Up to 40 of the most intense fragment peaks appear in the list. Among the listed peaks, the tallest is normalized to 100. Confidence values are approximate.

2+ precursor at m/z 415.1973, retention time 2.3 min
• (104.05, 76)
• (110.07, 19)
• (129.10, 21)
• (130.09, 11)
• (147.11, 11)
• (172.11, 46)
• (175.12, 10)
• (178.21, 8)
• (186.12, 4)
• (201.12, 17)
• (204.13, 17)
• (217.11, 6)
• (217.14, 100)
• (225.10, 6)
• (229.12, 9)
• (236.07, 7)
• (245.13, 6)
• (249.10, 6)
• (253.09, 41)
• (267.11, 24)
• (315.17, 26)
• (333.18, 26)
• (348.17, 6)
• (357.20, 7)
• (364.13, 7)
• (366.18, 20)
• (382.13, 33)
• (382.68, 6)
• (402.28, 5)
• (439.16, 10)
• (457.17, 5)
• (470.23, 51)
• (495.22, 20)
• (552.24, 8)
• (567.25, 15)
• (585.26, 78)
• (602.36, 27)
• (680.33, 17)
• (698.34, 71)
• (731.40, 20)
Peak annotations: 147.11: y1, 204.13: y2, 333.18: y3, 470.23: y4, 585.26: y5, 698.34: y6, 245.13: b2, 129.10: y1-H2O, 130.09: y1-NH3, 186.12: y2-H2O, 315.17: y3-H2O, 567.25: y5-H2O, 680.33: y6-H2O, 217.14: a2, 201.12: int. LD-CO, 225.10: int. DH-CO, 229.12: int. LD, 249.10: int. HE-H2O, 253.09: int. DH, 267.11: int. HE, 364.13: int. DHE-H2O, 366.18: int. LDH, 382.13: int. DHE, 439.16: int. DHEG, 495.22: int. LDHE, 104.05: imm M, 110.07: imm H
Peptide call: MLDHEGK, very high
PTMs: none; Chemical formula: C34H56N10O12S; Mass error: +0.1 ppm; Matched intensity: 82%; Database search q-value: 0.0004; Stretches of unproven order: none

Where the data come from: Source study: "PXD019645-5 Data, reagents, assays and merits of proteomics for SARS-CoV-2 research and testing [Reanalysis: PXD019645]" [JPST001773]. Peptides were produced with trypsin as the protease. Instrument = Orbitrap Fusion Lumos.